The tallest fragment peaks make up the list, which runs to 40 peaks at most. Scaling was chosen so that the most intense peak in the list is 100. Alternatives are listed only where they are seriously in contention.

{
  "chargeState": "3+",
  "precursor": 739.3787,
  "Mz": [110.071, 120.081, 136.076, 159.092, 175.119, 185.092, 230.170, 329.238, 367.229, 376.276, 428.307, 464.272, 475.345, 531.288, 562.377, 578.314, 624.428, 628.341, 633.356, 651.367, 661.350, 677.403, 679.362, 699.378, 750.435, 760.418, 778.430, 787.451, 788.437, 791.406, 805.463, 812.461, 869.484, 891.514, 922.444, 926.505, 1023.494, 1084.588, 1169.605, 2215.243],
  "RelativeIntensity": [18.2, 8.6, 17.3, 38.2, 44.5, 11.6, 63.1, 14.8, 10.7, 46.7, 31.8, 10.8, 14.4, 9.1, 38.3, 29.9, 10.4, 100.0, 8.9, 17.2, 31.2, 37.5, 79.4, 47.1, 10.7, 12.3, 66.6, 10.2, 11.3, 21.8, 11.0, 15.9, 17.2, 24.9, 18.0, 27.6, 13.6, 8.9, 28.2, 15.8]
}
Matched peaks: y1 175.119, y5 531.288, y6 628.341, y7 791.406, y8 922.444, y9 1023.494, b2 464.272, b3 578.314, b4 679.362, b5 778.430, b6 891.514, b4-H2O 661.350, b5-H2O 760.418, a4 651.367, a5 750.435, immonium Y 136.076, cleaved tag 230.170
Proposed peptide: [+229.1629]-YANTVLSGGTTMYPGIADR [99%]
Mods: a TMT 6/10/11-plex tag on the N-terminus | Molecular formula: C94[13C]4H155N24[15N]O31S | Precursor error: -0.2 ppm | Backbone bonds with an ion: 11 of 18 | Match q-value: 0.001 | Precursor neutral mass: 2215.114 Da

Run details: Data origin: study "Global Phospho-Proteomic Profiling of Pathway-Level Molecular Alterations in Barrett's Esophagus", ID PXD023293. Sample: Homo sapiens. Conditions of this sample: material: esophageal biopsy; multiplexed: Barrett's esophagus, paired adjacent normal and non-Barrett's control biopsies. Proteins were digested with trypsin. Which instrument? Q Exactive HF-X. Charge deconvolution was applied to those fragments whose charge was readable.